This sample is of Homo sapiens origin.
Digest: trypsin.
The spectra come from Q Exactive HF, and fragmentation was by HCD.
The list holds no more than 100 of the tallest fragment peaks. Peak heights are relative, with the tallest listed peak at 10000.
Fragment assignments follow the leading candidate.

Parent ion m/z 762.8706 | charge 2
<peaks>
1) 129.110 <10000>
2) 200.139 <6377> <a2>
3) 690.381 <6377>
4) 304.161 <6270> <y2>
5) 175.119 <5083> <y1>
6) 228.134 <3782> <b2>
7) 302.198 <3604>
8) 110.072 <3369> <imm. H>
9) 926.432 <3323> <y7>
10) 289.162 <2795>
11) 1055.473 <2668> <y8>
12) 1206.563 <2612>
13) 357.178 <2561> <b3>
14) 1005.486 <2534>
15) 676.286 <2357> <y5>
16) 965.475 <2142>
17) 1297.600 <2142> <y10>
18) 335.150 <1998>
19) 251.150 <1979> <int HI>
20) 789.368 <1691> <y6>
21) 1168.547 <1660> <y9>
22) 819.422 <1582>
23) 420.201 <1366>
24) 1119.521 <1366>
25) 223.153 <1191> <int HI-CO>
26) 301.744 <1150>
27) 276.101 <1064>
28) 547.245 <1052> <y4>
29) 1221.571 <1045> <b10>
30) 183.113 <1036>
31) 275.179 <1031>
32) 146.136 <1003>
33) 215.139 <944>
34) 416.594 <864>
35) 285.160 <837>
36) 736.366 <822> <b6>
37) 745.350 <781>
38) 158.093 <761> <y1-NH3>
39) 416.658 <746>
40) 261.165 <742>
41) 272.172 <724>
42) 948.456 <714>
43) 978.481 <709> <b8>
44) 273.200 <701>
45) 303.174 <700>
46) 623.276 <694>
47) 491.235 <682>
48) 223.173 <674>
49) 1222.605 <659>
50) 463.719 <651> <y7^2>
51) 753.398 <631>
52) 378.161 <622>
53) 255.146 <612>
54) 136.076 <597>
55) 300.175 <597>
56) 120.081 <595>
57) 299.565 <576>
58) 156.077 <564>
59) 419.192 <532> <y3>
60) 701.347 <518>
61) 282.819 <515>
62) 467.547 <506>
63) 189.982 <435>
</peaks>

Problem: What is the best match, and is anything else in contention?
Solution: NIELEHIEQDER, 99%